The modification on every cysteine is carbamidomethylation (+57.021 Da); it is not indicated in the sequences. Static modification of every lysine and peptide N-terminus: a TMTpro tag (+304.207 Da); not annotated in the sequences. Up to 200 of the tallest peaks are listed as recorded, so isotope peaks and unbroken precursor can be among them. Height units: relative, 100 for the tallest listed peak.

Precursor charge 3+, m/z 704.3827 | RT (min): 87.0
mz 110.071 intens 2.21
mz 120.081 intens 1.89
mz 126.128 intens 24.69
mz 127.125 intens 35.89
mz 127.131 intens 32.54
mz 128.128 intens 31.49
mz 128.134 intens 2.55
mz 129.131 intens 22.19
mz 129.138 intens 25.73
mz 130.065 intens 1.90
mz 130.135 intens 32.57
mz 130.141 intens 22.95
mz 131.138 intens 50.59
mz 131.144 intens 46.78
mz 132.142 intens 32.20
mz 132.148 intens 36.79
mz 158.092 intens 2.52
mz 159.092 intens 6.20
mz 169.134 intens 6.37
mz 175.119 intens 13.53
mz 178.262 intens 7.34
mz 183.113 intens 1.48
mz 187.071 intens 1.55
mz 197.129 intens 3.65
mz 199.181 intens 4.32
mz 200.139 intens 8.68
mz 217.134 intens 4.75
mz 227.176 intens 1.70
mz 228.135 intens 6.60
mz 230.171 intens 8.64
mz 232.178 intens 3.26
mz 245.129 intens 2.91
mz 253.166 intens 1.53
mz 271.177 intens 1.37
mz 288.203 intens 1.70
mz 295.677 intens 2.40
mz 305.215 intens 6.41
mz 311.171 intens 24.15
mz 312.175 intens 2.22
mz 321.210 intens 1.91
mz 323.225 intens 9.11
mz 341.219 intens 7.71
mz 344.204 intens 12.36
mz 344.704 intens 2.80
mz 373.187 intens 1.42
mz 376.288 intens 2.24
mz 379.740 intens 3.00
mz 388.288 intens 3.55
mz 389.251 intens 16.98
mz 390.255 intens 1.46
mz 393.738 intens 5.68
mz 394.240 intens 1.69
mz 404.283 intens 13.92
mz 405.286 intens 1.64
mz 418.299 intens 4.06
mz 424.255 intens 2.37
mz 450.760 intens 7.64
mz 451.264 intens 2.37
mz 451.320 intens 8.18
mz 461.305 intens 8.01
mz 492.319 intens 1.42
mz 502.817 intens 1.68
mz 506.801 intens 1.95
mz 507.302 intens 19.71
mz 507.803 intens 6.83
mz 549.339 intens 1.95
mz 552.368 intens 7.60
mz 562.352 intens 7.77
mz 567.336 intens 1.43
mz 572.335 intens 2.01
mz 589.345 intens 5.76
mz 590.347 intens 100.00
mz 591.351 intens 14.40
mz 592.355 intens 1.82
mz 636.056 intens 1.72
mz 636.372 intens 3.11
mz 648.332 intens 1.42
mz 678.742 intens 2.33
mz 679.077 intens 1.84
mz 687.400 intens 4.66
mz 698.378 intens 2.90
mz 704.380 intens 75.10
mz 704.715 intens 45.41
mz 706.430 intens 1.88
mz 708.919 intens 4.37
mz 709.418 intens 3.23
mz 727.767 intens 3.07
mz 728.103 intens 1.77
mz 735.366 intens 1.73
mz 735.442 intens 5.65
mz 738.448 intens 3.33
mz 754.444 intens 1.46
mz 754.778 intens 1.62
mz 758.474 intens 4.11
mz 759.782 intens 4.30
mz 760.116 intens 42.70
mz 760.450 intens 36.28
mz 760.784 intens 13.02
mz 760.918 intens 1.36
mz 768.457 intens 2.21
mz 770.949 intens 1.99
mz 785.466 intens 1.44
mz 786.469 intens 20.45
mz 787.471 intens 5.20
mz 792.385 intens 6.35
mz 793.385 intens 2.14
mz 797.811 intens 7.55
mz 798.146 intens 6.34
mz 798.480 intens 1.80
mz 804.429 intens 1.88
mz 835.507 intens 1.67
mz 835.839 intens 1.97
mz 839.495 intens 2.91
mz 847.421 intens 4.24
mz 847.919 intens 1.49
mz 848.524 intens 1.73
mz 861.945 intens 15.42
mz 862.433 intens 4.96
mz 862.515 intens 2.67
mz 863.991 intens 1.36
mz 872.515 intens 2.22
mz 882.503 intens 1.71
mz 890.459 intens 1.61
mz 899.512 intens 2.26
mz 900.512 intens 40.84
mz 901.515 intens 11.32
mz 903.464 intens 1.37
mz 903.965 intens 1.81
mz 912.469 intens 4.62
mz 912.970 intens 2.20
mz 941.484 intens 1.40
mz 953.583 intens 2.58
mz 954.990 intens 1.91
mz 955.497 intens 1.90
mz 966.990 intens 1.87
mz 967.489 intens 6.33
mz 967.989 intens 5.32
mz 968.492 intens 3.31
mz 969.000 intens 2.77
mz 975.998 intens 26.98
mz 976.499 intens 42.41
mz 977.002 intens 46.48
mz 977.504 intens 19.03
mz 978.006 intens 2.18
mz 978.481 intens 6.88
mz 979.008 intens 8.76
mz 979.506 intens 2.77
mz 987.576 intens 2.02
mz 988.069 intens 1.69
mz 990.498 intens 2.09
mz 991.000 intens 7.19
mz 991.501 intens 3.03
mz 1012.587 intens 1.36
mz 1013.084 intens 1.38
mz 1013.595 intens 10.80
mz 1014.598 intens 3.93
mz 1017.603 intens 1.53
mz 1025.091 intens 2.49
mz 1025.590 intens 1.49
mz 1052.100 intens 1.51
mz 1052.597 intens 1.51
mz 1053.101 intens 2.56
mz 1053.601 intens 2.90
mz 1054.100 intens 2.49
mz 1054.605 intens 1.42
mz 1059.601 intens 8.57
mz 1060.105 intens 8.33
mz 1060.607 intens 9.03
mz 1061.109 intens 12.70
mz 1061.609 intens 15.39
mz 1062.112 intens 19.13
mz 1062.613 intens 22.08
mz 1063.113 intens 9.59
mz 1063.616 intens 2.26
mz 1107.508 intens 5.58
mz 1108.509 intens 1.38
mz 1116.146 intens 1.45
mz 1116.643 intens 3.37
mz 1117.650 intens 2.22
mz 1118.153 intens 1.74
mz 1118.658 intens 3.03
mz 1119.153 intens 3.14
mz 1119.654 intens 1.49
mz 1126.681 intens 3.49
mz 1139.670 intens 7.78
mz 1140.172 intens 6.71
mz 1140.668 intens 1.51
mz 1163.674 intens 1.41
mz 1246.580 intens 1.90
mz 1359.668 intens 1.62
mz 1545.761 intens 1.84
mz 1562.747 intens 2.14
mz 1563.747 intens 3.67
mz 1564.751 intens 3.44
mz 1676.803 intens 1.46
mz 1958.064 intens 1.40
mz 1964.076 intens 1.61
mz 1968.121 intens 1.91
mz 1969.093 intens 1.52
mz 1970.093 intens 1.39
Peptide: IMSVIREWGSGSDTLR
Estimated confidence: confident, 99%
Molecular formula: C85[13C]7H152N24[15N]2O28S
Monoisotopic mass: 2110.1166 Da
Share of listed intensity explained: 40%
Backbone bonds with an ion: 15 of 15
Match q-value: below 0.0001
Protein match: Sarcoplasmic/endoplasmic reticulum calcium ATPase 2 (Atp2a2, O55143)
Precursor neutral mass: 2110.126 Da
Residues the ladder does not order: none
Annotated peaks:
ion	m/z
y1	175.119
y2	288.203
y3	389.251
y6	648.332
y7	735.366
y8	792.385
y10	1107.508
y15++	847.421
b1	418.299
b2	549.339
b3	636.372
b4	735.442
b5	848.524
b6++	502.817
b7++	567.336
b11++	760.918
b12++	804.429
b13++	861.945
b14++	912.469
y1-NH3	158.092
y2-NH3	271.177
y11-NH3	1246.580
y12-NH3	1359.668
y14-NH3	1545.761
y15-NH3	1676.803
b7-NH3	1116.643
b14-H2O++	903.464
prec-H2O+++	698.378
prec+++	704.380
immonium W	159.092
whole tag	305.215
reporter	126.128
reporter	127.125
reporter	127.131
reporter	128.128
reporter	128.134
reporter	129.131
reporter	129.138
reporter	130.135
reporter	130.141
reporter	131.138
reporter	131.144
reporter	132.142
reporter	132.148
y3 isotope	390.255
prec+++ isotope	704.715
y8 isotope	793.385
y15++ isotope	847.919
b14-H2O++ isotope	903.965
b14++ isotope	912.970
y10 isotope	1108.509
b7-NH3 isotope	1117.650
b7-NH3 2nd isotope	1118.658
b7-NH3 3rd isotope	1119.654
Likely also present: VGEPVNLLIPFQGKPRPQVTWTK, charge 5, m/z 704.22; its peaks: y1 451.320, b2 461.305, y2 552.368, b3 590.347, b4 687.400, y3 738.448, b5 786.469, y4 839.495, b6 900.512, b7 1013.595, b8 1126.681, y7 1163.674

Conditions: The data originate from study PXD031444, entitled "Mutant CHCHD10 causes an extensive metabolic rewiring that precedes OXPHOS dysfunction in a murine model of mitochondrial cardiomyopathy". Sampled organism(s): Mus musculus. Sample conditions: material: heart. Digest: trypsin. How were the spectra acquired? On Orbitrap Fusion Lumos, using HCD.